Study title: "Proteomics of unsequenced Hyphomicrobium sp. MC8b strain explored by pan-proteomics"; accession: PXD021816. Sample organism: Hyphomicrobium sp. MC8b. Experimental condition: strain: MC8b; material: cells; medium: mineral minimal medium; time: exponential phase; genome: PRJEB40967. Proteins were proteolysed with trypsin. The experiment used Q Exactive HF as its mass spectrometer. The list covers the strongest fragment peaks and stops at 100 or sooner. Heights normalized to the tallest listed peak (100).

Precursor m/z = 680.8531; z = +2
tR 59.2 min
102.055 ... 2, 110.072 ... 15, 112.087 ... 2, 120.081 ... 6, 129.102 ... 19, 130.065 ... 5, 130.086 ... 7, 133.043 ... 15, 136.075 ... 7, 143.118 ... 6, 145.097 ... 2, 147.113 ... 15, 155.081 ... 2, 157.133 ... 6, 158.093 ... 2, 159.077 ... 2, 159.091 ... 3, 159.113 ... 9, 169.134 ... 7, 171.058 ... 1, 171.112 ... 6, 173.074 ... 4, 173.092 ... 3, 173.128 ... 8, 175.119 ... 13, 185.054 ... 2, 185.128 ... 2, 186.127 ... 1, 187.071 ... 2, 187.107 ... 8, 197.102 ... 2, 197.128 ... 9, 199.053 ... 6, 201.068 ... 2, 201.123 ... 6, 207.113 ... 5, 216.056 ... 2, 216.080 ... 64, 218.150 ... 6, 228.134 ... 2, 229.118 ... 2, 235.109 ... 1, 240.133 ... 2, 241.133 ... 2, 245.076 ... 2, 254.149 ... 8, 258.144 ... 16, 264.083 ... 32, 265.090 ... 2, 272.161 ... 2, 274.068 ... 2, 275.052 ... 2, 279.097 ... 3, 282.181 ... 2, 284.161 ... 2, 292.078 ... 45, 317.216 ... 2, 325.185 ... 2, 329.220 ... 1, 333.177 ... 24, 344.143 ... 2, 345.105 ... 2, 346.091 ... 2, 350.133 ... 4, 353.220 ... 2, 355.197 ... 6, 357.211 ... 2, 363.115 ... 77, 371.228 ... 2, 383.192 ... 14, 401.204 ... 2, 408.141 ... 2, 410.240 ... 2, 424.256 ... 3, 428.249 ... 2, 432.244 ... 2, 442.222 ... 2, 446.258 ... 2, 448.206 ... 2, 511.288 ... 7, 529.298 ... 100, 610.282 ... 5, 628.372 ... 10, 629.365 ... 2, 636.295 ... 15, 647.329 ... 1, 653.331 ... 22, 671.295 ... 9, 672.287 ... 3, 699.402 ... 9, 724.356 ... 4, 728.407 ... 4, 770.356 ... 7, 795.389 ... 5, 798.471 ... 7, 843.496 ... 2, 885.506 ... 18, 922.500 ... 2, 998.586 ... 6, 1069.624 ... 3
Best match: C(+57.02)MAISVAVPVGEK, 0.99
Calculated monoisotopic mass: 1359.6890 Da; Precursor error: +1.9 ppm; Explained intensity: 63%; Bonds covered: 9 of 12; Protein: methylmalonate-semialdehyde dehydrogenase (CoA acylating) (SAMN04488557_1916, A0A1I7NF76); Position in protein: 281-293; Residues the ladder does not order: C1-M2, A7-V8, G11-E12
Assignments: y1 at 147.113, y3 at 333.177, y4 at 432.244, y5 at 529.298, y7 at 699.402, y8 at 798.471, y9 at 885.506, y10 at 998.586, y11 at 1069.624, b2 at 292.078, b3 at 363.115, y1-H2O at 129.102, y1-NH3 at 130.086, y2-H2O at 258.144, y5-H2O at 511.288, b2-H2O at 274.068, b3-H2O at 345.105, a1 at 133.043, a2 at 264.083, internal-VA-CO at 143.118, internal-AI-CO at 157.133, internal-GE-CO at 159.077, internal-SV-CO at 159.113, internal-VP-CO at 169.134, internal-VA at 171.112, internal-IS-CO at 173.128, internal-AI at 185.128, internal-GE at 187.071, internal-SV at 187.107, internal-VP at 197.128, internal-IS at 201.123, internal-PVG at 254.149, internal-AIS at 272.161, internal-VPVG at 353.220, internal-SVAV at 357.211, internal-AISV at 371.228, internal-PVGE at 383.192, imm E at 102.055